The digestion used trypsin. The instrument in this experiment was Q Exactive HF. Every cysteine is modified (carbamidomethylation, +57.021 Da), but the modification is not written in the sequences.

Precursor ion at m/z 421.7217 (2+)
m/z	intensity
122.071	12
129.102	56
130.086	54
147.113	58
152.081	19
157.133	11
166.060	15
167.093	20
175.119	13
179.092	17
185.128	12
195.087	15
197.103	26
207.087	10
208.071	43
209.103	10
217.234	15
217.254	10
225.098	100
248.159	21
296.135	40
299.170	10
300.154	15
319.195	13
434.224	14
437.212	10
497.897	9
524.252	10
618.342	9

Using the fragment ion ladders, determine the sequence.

The precursor's neutral mass is 841.429 Da, given m/z 421.7217 and charge 2+.

With water plus a proton (19.018) as the starting point, the y ladder from the C-terminus reads:
y1 147.113: +128.095 = K
y2 248.159: +101.046 = T
y3 319.195: +71.036 = A
y4 434.224: +115.029 = possibly D
y6 618.342: +184.118 = possibly A + L/I (order not shown)
Taking the last y ion from MH+ leaves 224.09 = possibly H + S (order not shown)

b ladder from the N-terminus, baseline proton = 1.007:
b2 225.098: +224.091 = possibly H + S (order not shown)
b3 296.135: +71.037 = A
b5 524.252: +228.117 = possibly D + L/I, or E + V (order not shown)
Remainder from the last b ion to MH+ minus water: 300.17 = a gap that this step does not resolve

The complement of y 434.224 lies 113.08 from b 296.135: L/I

What the steps support is <224.091>AL<115.029>ATK; they leave the rest open. L is written for L/I.

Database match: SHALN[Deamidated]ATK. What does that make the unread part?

224.091: SH, 224.091 by calculation
115.029: N[Deamidated], 115.027 by calculation
Total: 841.429 Da calculated, 841.429 Da from the precursor.

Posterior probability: 0.99
Peaks accounted for: {"b2+": 225.10, "y1+": 147.11, "y1-H2O+": 129.10, "y1-NH3+": 130.09, "b3+": 296.14, "a2+": 197.10, "y2+": 248.16, "internal ALN[Deamidated]": 300.15, "y4+": 434.22, "y3+": 319.20, "internal AL": 185.13, "internal AL-CO": 157.13, "y4-NH3++": 209.10, "internal HALN[Deamidated]": 437.21, "b5+": 524.25, "b2-H2O+": 207.09, "y6+": 618.34}